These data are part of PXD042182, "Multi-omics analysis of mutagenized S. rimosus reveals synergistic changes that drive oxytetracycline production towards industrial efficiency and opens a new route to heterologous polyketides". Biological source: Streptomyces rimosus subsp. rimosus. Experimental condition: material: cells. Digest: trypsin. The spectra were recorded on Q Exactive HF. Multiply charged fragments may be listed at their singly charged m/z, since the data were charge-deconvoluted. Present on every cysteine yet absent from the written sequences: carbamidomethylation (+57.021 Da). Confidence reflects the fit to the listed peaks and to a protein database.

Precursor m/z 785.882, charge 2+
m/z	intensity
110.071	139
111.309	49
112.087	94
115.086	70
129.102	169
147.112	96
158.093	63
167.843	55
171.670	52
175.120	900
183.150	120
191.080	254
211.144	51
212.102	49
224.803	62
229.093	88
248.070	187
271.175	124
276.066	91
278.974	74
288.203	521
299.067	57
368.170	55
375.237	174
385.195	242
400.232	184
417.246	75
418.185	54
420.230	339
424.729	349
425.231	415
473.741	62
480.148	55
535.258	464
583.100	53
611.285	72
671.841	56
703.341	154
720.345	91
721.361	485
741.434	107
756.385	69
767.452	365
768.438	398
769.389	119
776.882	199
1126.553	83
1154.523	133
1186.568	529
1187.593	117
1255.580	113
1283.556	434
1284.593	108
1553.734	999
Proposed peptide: NNRPENAAGTEELR
Confidence in the match: very likely
Molecular formula: C62H103N23O25
Share of listed intensity explained: 35%
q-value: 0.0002
From protein: Secreted protein (SRIMR7_28545, A0ABY3Z9G1)
Species: Streptomyces rimosus
Stretches of unproven order: P4-E5, N6-E11
Annotation: y1 at 175.120, y2 at 288.203, y3 at 417.246, y11 at 1186.568, y12^2+ at 671.841, b2 at 229.093, b3 at 385.195, b5 at 611.285, b11 at 1154.523, b12 at 1283.556, y1-NH3 at 158.093, y2-NH3 at 271.175, y13-NH3^2+ at 720.345, b3-NH3 at 368.170, precursor-H2O^2+ at 776.882, R-NH3 immonium at 112.087